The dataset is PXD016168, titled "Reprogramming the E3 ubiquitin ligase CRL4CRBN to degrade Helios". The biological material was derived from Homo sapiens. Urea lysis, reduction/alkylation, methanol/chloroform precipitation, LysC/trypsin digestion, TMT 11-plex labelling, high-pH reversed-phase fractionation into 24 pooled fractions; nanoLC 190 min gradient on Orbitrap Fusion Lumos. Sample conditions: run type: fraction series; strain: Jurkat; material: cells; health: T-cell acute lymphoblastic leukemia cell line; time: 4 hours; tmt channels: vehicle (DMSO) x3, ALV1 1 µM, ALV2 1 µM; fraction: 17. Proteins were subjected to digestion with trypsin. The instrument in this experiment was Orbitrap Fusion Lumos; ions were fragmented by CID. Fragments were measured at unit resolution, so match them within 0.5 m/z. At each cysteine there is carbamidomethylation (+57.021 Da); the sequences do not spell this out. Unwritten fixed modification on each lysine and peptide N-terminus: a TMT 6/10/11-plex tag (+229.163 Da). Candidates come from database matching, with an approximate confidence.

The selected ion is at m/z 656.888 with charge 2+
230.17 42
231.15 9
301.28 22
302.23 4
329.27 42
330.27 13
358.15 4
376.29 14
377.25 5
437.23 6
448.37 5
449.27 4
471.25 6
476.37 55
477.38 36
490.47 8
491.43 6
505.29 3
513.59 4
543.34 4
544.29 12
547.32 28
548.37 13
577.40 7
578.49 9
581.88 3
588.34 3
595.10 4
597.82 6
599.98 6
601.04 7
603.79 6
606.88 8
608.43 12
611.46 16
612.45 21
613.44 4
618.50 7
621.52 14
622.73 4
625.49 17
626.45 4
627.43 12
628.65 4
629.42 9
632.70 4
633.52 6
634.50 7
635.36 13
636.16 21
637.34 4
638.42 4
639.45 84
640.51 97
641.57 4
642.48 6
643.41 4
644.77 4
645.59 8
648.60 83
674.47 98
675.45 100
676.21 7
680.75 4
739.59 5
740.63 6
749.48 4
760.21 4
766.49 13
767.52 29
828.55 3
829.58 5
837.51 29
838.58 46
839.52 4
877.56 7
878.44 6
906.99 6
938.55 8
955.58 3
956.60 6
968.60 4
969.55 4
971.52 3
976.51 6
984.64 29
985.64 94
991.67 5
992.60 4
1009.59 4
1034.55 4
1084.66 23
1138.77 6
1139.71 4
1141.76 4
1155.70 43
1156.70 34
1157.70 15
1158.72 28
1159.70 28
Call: VFYPSNK
Chance of being right: 98%
Chemical formula: C57[13C]8H99N11[15N]2O15; Calculated mass: 1311.7593 Da; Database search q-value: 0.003; From protein: DNA polymerase epsilon subunit 2 (POLE2, P56282); Residues: 511-517; Organism: Homo sapiens; Precursor neutral mass: 1311.761 Da; Order taken from the database: none
Annotated peaks: 376.29 y1; 490.47 y2; 577.40 y3; 674.47 y4; 837.51 y5; 984.64 y6; 329.27 b1; 476.37 b2; 639.45 b3; 621.52 b3-H2O; 301.28 a1; 448.37 a2; 611.46 a3; 377.25 y1 13C